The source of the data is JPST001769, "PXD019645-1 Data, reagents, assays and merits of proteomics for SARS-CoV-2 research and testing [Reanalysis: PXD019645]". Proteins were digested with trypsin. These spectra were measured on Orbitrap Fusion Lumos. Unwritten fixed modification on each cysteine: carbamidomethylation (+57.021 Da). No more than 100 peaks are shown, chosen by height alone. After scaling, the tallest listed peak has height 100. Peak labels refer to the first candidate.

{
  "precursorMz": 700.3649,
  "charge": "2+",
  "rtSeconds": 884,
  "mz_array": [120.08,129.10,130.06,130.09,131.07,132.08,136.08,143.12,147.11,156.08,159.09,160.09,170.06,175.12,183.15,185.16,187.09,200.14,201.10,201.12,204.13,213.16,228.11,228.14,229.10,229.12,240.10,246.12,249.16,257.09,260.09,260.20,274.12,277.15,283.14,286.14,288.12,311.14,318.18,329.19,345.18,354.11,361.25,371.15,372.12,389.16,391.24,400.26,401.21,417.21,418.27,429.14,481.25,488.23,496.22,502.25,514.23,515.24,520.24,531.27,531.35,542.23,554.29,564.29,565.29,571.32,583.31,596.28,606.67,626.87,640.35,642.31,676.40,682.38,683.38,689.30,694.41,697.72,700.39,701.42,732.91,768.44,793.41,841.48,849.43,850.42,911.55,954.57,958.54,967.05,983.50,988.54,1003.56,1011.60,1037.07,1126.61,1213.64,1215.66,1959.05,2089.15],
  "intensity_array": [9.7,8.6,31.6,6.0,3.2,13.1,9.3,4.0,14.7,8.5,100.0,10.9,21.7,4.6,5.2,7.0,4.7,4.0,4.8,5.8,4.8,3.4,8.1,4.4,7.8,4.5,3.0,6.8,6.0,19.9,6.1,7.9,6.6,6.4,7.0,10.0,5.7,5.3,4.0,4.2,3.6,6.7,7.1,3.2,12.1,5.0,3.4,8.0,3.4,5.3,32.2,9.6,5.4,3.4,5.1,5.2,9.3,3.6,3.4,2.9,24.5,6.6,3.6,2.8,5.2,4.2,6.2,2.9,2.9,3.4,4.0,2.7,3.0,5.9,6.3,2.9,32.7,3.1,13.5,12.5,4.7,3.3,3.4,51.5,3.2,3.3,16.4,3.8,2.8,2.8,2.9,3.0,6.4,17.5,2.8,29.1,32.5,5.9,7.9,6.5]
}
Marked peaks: 147.11 y1 +K, 260.20 y2 +I, 361.25 y3 +T, 418.27 y4 +G, 531.35 y5 +L, 694.41 y6 +Y, 841.48 y7 +F, 954.57 y8 +L, 1011.60 y9 +G, 1126.61 y10 +D, 1213.64 y11 +S, 274.12 b2 +WS, 129.10 y1-H2O, 130.09 y1-NH3, 400.26 y4-H2O, 676.40 y6-H2O, 246.12 a2, 249.16 int YL-CO, 260.09 int SDG, 277.15 int YL, 283.14 int FY-CO, 286.14 int DGL, 311.14 int FY, 318.18 int GLF, 120.08 immonium F, 136.08 immonium Y, 159.09 immonium W, 160.09 immonium W iso1
Suggested sequence: WSDGLFYLGTIK, probability 99%
Formula: C68H98N14O18; Intensity explained: 52%; Bond coverage: 11 of 11; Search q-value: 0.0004; Precursor neutral mass: 1398.715 Da